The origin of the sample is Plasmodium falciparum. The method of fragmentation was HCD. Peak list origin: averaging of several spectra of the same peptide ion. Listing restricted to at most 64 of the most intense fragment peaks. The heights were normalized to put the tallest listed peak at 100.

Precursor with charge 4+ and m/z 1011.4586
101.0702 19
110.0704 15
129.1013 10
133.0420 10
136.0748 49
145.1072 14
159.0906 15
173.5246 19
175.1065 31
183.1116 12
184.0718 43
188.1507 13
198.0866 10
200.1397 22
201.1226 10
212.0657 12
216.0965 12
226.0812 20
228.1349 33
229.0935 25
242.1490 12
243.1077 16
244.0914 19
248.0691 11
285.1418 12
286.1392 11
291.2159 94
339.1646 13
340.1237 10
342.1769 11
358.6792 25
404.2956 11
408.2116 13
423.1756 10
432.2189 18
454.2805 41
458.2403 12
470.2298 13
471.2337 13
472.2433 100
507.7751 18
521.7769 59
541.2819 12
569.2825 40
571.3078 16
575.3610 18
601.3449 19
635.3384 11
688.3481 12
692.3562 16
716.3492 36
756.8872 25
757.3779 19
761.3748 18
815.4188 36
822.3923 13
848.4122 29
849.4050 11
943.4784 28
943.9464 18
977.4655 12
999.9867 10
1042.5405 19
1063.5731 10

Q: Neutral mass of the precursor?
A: From (m/z − 1.00728) × 4 we get 4041.805 Da.

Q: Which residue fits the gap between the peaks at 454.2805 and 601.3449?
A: Delta = 147.0644; match: phenylalanine (F) (residue mass 147.0684).

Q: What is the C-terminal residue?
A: Residue: lysine (K).

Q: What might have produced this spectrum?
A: [iTRAQ4plex]-GTEHFVQVVQNEM[Oxidation]QNLQNNLQS[Phospho]C[Carbamidomethyl]QQSC[Carbamidomethyl]FYK[iTRAQ4plex]
Estimated probability: 0.85
Could also be: [iTRAQ4plex]-GTEHFVQVVQNEM[Oxidation]QNLQNNLQSC[Carbamidomethyl]QQS[Phospho]C[Carbamidomethyl]FYK[iTRAQ4plex] - 0.10

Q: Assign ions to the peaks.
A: 101.0702 immonium Q, 110.0704 immonium H, 133.0420 immonium C(cam), 136.0748 immonium Y, 145.1072 intact tag, 198.0866 internal-QS-H2O, 200.1397 internal-VQ-CO, 216.0965 internal-QS, 226.0812 internal-NE-H2O, 228.1349 internal-VQ, 229.0935 internal-NN, 242.1490 internal-LQ, 243.1077 internal-QN, 244.0914 internal-NE, 248.0691 internal-SC[Carbamidomethyl], 285.1418 b4²⁺, 291.2159 y1, 342.1769 internal-VQN, 358.6792 b5²⁺, 408.2116 b6²⁺, 432.2189 b3, 454.2805 y2, 470.2298 internal-NLQN, 472.2433 b7²⁺, 521.7769 b8²⁺, 541.2819 a4, 569.2825 b4, 571.3078 b9²⁺, 601.3449 y3, 635.3384 b10²⁺, 688.3481 a5, 692.3562 b11²⁺, 716.3492 b5, 756.8872 b12²⁺, 757.3779 b12²⁺ isotope, 761.3748 y4, 815.4188 b6, 848.4122 y5, 849.4050 y5 isotope, 943.4784 b7, 1042.5405 b8

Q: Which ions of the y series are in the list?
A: y1, y2, y3, y4 and y5.

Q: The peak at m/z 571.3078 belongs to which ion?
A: The peak at m/z 571.3078 is b9²⁺: the first 9 residues (GTEHFVQVV), charge 2+.

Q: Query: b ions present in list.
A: b3, b4, b5, b6, b7, b8, b9, b10, b11 and b12.